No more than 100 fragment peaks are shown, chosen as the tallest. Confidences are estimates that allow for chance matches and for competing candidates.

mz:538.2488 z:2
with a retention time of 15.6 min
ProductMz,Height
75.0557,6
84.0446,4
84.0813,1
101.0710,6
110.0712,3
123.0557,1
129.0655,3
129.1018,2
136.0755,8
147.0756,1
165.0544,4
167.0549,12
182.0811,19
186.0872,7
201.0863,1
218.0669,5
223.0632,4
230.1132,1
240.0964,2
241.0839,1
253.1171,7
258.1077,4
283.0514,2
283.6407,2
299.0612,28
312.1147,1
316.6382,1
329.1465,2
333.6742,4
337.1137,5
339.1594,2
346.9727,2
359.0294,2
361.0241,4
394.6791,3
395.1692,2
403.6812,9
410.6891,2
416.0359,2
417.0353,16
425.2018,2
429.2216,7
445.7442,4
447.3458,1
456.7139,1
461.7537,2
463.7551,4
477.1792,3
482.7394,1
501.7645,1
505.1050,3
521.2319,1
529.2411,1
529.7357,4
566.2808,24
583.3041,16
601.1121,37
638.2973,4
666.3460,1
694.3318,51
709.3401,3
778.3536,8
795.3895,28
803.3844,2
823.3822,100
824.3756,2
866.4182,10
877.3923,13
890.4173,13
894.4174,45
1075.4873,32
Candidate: GQSRHQEAY [0.99]
Mods: none
Monoisotopic mass: 1074.4843 Da
Mass error: -1.1 ppm
Explained intensity: 66%
Bonds covered: 7 of 8
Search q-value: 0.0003
Species: Homo sapiens
Neutral mass: 1074.483 Da
Fragment ions:
imm. E-H2O: 84.0446
imm. Q: 101.0710
imm. H: 110.0712
imm. Y: 136.0755
y1+: 182.0811
b2+: 186.0872
int(EA): 201.0863
int(QE-CO): 230.1132
int(QE-H2O): 240.0964
y2+: 253.1171
int(QE): 258.1077
b5++: 283.6407
int(QEA): 329.1465
b6-NH3++: 339.1594
int(HQE): 395.1692
b7-NH3++: 403.6812
b4+: 429.2216
precursor-H2O++: 529.2411
precursor-NH3++: 529.7357
b5+: 566.2808
a6+: 666.3460
b6+: 694.3318
a7+: 795.3895
y6+: 803.3844
b7+: 823.3822
a8+: 866.4182
b8-NH3+: 877.3923
y7+: 890.4173
b8+: 894.4174
precursor+: 1075.4873

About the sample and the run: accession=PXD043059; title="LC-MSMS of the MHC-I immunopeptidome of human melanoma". The sample is from Homo sapiens. The sample: extract: MHC class I immunoprecipitated peptides. Note that the peptides were measured with no protease digestion. For these measurements the instrument was orbitrap.